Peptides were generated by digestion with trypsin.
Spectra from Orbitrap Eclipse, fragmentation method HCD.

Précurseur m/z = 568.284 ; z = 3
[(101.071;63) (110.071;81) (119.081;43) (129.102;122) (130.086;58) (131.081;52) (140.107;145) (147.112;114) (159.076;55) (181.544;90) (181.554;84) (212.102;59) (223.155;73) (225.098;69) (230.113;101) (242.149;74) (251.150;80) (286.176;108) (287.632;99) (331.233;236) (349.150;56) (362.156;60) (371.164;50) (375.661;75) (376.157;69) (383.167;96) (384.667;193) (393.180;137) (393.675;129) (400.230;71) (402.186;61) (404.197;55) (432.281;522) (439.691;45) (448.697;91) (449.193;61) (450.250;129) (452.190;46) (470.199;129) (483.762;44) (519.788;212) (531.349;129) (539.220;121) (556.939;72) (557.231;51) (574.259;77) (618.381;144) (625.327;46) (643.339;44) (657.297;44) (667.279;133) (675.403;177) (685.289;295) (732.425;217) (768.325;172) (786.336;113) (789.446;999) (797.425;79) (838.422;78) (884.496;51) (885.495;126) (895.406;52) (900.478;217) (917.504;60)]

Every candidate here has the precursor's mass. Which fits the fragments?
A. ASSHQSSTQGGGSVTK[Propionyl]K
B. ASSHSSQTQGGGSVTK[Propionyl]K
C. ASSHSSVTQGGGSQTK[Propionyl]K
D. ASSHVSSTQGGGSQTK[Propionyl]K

B

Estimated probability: 90%
Explained peaks: 101.07: immonium Q, 110.07: immonium H, 129.10: y1-H2O, 130.09: y1-NH3, 131.08: a2, 147.11: y1, 159.08: b2, 212.10: int. QT-H2O, 225.10: int. SH, 230.11: int. QT, 286.18: int. TK[Propionyl], 331.23: y2, 383.17: b4, 384.67: b8-H2O++, 393.68: b8++, 432.28: y3, 448.70: b9-H2O++, 450.25: y9-H2O++, 452.19: b5-H2O, 470.20: b5, 531.35: y4, 539.22: b6-H2O, 557.23: b6, 618.38: y5, 657.30: a7, 667.28: b7-H2O, 675.40: y6, 685.29: b7, 732.43: y7, 768.33: b8-H2O, 786.34: b8, 789.45: y8, 900.48: y9-NH3, 917.50: y9